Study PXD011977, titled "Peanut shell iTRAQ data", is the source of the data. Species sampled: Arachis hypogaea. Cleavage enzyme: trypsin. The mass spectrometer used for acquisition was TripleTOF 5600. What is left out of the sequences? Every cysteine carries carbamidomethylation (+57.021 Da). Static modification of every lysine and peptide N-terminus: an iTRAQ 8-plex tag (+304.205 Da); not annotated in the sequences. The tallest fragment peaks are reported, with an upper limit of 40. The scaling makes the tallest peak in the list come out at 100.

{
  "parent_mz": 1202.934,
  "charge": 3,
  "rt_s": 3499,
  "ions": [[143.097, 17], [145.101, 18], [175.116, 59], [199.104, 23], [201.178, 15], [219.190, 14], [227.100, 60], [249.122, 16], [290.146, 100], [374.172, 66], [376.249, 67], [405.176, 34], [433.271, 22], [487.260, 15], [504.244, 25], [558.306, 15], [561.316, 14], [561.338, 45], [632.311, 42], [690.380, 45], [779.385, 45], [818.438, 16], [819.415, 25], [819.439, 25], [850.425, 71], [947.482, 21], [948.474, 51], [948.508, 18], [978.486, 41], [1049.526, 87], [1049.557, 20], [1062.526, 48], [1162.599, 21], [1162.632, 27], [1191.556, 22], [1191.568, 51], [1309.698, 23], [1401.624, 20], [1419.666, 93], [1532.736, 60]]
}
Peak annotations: 175.116 y(1)+; 290.146 y(2)+; 405.176 y(3)+; 504.244 y(4)+; 632.311 y(5)+; 779.385 y(6)+; 850.425 y(7)+; 978.486 y(8)+; 1049.526 y(9)+; 1162.599 y(10)+; 376.249 b(1)+; 433.271 b(2)+; 561.338 b(3)+; 690.380 b(4)+; 819.415 b(5)+; 948.474 b(6)+; 1062.526 b(7)+; 1191.556 b(8)+; 1419.666 b(11)+; 1532.736 b(12)+; 1401.624 b(11)-H2O+; 374.172 internal PEF; 487.260 internal PEFL
Suggested sequence: AGQEEENEGGNIFSGFTPEFLAQAFQVDDR, 90%
Modifications: only the fixed ones; Molecular formula: C151[13C]7H232N41[15N]O55; Calculated mass: 3605.6853 Da; Matched intensity: 74%; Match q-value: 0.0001; Precursor neutral mass: 3605.780 Da; Stretches of unproven order: G9-N11, F13-F20